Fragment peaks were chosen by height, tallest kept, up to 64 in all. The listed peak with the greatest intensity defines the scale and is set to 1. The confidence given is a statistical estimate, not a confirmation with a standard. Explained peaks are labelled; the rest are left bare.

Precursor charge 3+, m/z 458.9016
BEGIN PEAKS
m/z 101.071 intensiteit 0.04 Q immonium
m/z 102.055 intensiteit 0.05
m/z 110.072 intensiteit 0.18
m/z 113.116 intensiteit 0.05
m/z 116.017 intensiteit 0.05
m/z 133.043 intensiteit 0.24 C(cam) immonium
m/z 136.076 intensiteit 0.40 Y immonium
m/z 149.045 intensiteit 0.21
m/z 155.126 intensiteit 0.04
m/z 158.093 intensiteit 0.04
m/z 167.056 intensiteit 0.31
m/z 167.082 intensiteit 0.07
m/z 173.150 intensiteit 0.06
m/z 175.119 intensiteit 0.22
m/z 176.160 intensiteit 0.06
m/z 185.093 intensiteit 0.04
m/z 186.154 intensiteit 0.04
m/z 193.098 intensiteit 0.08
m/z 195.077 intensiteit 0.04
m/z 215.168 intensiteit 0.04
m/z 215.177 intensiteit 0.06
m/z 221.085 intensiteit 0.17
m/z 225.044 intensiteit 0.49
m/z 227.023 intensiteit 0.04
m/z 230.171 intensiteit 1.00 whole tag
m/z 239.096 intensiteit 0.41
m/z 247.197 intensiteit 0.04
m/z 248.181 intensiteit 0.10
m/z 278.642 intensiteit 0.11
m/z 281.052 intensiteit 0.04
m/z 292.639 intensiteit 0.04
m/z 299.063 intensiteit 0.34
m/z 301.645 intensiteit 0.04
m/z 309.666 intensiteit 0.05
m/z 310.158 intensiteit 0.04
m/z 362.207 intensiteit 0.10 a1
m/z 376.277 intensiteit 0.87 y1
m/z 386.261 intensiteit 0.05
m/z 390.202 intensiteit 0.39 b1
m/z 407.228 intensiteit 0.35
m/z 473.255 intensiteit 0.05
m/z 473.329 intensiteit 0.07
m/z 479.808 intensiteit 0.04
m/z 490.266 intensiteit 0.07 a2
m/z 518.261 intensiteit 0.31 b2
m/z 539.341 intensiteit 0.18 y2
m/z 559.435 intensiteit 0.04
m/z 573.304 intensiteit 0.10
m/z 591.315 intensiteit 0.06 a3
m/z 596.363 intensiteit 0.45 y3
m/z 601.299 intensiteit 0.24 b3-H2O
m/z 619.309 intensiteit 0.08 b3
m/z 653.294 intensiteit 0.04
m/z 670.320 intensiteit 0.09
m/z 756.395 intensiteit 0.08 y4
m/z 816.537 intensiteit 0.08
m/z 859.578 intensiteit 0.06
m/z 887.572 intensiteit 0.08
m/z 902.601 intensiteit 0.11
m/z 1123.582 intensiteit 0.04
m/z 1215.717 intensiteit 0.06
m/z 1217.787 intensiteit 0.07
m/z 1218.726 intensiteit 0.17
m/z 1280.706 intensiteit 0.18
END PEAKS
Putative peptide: (tmt)-C(cam)QTC(cam)GYK(tmt)
ID confidence: near certain, 99%
Calculated monoisotopic mass: 1373.6837 Da | Mass error: -0.6 ppm | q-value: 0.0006 | Measured neutral mass: 1373.683 Da

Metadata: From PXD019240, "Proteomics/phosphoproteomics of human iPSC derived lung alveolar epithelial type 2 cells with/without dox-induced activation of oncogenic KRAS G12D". Taxonomy: Homo sapiens. The sample: strain: iPSC line with NKX2-1 GFP and SFTPC tdTomato reporters; material: iPSC-derived alveolar epithelial type 2 cells; genotype: doxycycline-inducible KRAS G12D in AAVS1; extract: whole proteome; tmt mix: doxycycline vs vehicle. The digesting enzyme was trypsin. Tandem mass spectra were obtained on Q Exactive HF-X. The software merged each recognised isotope cluster into one peak at charge 1.